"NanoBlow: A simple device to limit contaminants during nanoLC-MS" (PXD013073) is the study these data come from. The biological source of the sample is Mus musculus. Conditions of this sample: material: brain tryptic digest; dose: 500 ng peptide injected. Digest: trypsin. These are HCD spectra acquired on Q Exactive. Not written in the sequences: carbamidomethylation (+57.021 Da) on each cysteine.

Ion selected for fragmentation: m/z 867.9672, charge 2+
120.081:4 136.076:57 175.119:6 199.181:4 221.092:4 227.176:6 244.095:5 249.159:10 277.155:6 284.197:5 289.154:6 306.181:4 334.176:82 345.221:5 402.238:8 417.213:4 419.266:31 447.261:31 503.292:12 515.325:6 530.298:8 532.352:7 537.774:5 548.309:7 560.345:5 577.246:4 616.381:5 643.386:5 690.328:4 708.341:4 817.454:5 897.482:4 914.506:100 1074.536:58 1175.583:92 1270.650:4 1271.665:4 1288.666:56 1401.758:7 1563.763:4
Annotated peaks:
136.076 → Imm-Y
175.119 → y1
199.181 → internal IL-28
221.092 → internal GY
227.176 → internal IL
249.159 → internal YI-28
277.155 → internal YI
306.181 → a3
334.176 → b3
345.221 → y3
419.266 → a4
447.261 → b4
503.292 → y5
532.352 → a5
537.774 → y10^2+
560.345 → b5
616.381 → y6
643.386 → b6-18
817.454 → y8
897.482 → y9-17
914.506 → y9
1074.536 → y10
1175.583 → y11
1270.650 → y12-18
1288.666 → y12
1401.758 → y13
What it could be: {"LGYILTCPSNLGTGLR": "99%"}
PTMs: only the fixed ones
Theoretical neutral mass: 1733.9134 Da
Cleavages seen: 10 of 15
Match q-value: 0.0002
Measured neutral mass: 1733.920 Da
Stretches of unproven order: L1-Y3, S9-N10, G12-T13, G14-L15